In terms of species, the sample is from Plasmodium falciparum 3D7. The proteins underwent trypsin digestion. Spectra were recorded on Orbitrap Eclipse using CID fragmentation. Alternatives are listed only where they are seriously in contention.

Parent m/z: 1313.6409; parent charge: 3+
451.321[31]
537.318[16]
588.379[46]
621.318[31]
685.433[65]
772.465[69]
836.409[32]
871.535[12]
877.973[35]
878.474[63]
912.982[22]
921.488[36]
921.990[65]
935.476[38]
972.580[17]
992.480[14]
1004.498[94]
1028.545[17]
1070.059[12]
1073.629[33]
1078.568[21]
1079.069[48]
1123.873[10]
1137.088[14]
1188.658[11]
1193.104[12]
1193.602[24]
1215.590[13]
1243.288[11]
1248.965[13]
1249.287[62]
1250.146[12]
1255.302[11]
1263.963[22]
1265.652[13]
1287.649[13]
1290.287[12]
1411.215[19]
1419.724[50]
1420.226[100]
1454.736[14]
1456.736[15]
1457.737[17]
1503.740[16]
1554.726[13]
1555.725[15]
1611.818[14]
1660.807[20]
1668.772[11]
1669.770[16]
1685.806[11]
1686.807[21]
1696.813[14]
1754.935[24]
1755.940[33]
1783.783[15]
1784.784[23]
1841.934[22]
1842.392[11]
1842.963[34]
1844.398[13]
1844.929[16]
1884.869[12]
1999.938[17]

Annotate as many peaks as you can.
y1 451.321, y7++ 537.318, y2 588.379, b3 621.318, y3 685.433, y4 772.465, b5 836.409, y5 871.535, y13++ 877.973, y13++ isotope 878.474, y14-NH3++ 912.982, y14++ 921.488, y14++ isotope 921.990, b6 935.476, y6 972.580, b7-H3PO4 1004.498, y17-NH3++ 1070.059, y7 1073.629, y17++ 1078.568, y17++ isotope 1079.069, y8 1188.658, y19++ 1193.104, y19++ isotope 1193.602, b9-H3PO4 1215.590, b11-H3PO4 1456.736, b11-H3PO4 isotope 1457.737, b11 1554.726, b11 isotope 1555.725, b12 1668.772, b12 isotope 1669.770, b13-H3PO4 1685.806, b13-H3PO4 isotope 1686.807, y13 1754.935, y13 isotope 1755.940, b13 1783.783, b13 isotope 1784.784

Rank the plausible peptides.
(tmtpro)-SNDTNVS(ph)PNQINDTNVSPNQINDTTVSPHK(tmtpro)
Assignment confidence: confident

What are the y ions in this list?
y1, y2, y3, y4, y5, y6, y7, y8, y13, y14, y17 and y19.

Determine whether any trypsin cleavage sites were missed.
None.